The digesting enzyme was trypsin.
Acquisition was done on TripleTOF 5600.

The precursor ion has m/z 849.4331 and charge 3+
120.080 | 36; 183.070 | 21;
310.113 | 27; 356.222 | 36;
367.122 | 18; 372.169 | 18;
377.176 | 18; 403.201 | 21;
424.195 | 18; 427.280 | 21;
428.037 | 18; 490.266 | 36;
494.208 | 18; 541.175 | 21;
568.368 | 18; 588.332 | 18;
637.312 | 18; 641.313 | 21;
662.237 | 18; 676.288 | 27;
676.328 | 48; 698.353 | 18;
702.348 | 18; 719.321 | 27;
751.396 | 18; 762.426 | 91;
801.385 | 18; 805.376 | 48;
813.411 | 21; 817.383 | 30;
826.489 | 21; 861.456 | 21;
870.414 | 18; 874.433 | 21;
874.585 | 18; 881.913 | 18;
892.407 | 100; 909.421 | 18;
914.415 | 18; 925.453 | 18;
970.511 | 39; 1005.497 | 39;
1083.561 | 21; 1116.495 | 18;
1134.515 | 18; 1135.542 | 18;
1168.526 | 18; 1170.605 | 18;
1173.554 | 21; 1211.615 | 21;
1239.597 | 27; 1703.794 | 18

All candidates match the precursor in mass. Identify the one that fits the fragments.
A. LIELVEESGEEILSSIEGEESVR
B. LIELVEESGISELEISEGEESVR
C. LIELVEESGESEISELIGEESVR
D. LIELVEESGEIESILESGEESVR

B - LIELVEESGISELEISEGEESVR. Ion types: b and y; matched: 9 for A, 12 for B, 7 for C and 9 for D.

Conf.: very strong
What each peak is: b3 356.222; y4 490.266; b5 568.368; y6 676.328; y7 805.376; y15++ 817.383; y8 892.407; y17++ 925.453; b9 970.511; y9 1005.497; y10-H2O 1116.495; y10 1134.515; b11 1170.605; y16-NH3 1703.794